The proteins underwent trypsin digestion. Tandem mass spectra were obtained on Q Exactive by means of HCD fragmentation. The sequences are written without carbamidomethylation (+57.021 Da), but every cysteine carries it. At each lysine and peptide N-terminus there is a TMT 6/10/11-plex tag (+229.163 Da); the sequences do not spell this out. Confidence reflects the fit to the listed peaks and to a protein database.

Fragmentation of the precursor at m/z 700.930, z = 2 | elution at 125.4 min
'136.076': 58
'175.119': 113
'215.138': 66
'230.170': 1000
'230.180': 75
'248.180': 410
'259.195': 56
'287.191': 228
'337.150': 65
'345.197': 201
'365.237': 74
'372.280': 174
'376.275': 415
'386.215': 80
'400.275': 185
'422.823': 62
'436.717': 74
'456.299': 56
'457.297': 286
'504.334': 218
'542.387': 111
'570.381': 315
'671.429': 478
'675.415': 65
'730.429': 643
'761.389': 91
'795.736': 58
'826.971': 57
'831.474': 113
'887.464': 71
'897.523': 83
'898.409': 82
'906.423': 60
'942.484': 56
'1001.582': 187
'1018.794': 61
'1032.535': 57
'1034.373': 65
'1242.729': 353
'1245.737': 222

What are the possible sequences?
* GLGLTPEQK, 0.99

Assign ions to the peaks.
int LT	215.138
cleaved tag	230.170
a1	259.195
b1	287.191
a2	372.280
y1	376.275
b2	400.275
b3	457.297
y2	504.334
a4	542.387
b4	570.381
b5	671.429
y4	730.429
y5	831.474
b7	897.523
y7	1001.582

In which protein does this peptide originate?
Apoptosis-inducing factor 1, mitochondrial (AIFM1, O95831), residues 101 to 109.